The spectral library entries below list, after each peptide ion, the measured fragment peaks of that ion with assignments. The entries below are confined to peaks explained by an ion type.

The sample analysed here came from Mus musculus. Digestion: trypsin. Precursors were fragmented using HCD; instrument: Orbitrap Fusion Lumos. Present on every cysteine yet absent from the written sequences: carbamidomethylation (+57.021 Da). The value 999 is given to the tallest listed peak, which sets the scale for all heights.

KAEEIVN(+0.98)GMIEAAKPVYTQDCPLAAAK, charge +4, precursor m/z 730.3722
  mz: 129.101, int: 481 y1-H2O
  mz: 133.042, int: 93 immonium C(cam)
  mz: 136.075, int: 196 immonium Y
  mz: 147.112, int: 85 y1
  mz: 169.132, int: 64 internal PV-CO
  mz: 197.128, int: 89 internal PV
  mz: 200.138, int: 150 b2
  mz: 215.138, int: 63 internal EI-CO
  mz: 218.148, int: 118 y2
  mz: 230.112, int: 80 internal TQ
  mz: 243.133, int: 122 internal EI
  mz: 282.180, int: 141 internal PLA
  mz: 285.684, int: 83 y6++
  mz: 289.186, int: 155 y3
  mz: 353.217, int: 75 internal PLAA
  mz: 360.223, int: 126 y4
  mz: 488.286, int: 67 internal KPVY
  mz: 570.360, int: 642 y6
  mz: 571.302, int: 127 b5
  mz: 670.379, int: 290 b6
  mz: 717.362, int: 119 y13++
  mz: 767.392, int: 76 b7-H2O
  mz: 781.407, int: 86 y14++
  mz: 785.403, int: 125 b7
  mz: 824.430, int: 323 b8-H2O
  mz: 841.449, int: 108 b16++
  mz: 842.430, int: 518 b8
  mz: 845.420, int: 583 y8
  mz: 852.439, int: 146 y16++
  mz: 907.956, int: 111 y17-H2O++
  mz: 908.460, int: 163 y17-NH3++
  mz: 916.968, int: 282 y17++
  mz: 955.464, int: 118 b9-H2O
  mz: 956.457, int: 140 b9-NH3
  mz: 973.470, int: 999 b9
  mz: 1039.047, int: 80 y19++
  mz: 1074.525, int: 125 y10
  mz: 1086.546, int: 158 b10
  mz: 1095.053, int: 61 b20++
  mz: 1215.598, int: 76 b11
  mz: 1237.599, int: 70 y11
  mz: 1357.668, int: 93 b13
  mz: 1433.713, int: 192 y13
Match probability: 99%